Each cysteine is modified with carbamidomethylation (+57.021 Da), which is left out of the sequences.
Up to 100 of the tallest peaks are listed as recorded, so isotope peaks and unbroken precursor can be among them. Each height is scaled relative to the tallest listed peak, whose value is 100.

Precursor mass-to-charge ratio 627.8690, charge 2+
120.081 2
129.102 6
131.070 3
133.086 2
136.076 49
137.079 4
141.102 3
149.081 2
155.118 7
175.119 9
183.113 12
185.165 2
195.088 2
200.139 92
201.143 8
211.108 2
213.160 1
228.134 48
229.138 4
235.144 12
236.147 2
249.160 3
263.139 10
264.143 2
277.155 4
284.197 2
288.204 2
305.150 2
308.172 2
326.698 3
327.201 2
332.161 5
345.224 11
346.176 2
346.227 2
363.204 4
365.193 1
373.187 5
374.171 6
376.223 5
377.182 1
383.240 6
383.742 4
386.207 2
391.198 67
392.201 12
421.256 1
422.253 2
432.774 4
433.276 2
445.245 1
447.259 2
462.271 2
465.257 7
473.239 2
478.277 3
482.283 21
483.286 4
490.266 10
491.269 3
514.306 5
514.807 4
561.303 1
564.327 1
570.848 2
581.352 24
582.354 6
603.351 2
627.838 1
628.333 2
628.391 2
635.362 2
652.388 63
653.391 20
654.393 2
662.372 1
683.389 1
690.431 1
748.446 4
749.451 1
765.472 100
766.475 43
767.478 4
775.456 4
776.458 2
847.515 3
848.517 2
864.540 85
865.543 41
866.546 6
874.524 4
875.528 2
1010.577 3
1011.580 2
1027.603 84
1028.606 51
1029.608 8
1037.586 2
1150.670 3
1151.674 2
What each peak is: y7 (765.472), a2 (200.139), y8 (864.540), y9 (1027.603), b3 (391.198), y6 (652.388), y9 iso1 (1028.606), immonium Y (136.076), b2 (228.134), y7 iso1 (766.475), y8 iso1 (865.543), y5 (581.352), y4 (482.283), y6 iso1 (653.391), b3 iso1 (392.201), int YV-CO (235.144), y3 (345.224), b4 (490.266), int YV (263.139), y1 (175.119), y9 iso2 (1029.608), a2 iso1 (201.143), y4-NH3 (465.257), y7++ (383.240), y8 iso2 (866.546), y5 iso1 (582.354), b3-NH3 (374.171), b3-H2O (373.187), y9++ (514.306), int LYV (376.223), y7-NH3 (748.446), b2 iso1 (229.138), int LY (277.155), y7 iso2 (767.478), y9++ iso1 (514.807), y4 iso1 (483.286), a3 (363.204), y7++ iso1 (383.742), y8++ (432.774), immonium Y iso1 (137.079), y9-NH3 (1010.577), b4 iso1 (491.269), y8-NH3 (847.515), y6++ (326.698), int LY-CO (249.160), int AVH (308.172), int VI-CO (185.165), int YVIA (447.259), y6-NH3 (635.362), y6++ iso1 (327.201), a4 (462.271), b5 (603.351), int YV-CO iso1 (236.147), y10++ (570.848), int VIA (284.197), int YV iso1 (264.143), b4-NH3 (473.239), y2 (288.204), y8-NH3 iso1 (848.517), y3 iso1 (346.227), y8++ iso1 (433.276), y6 iso2 (654.393), b2-NH3 (211.108), int HG (195.088), y9-NH3 iso1 (1011.580), int VI (213.160), int IAVH (421.256), y7-NH3 iso1 (749.451), y5-NH3 (564.327), int AVHG (365.193)
Putative peptide: NLYVIAVHGIR [secure]
Observed mass: 1253.723 Da

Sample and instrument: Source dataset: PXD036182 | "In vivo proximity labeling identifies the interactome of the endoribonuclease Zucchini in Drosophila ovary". Organism: Drosophila melanogaster. Experimental condition: material: ovary; extract: streptavidin-enriched biotinylated peptides. Proteins were proteolysed with trypsin. The instrument was Orbitrap Eclipse, and the fragmentation method was HCD.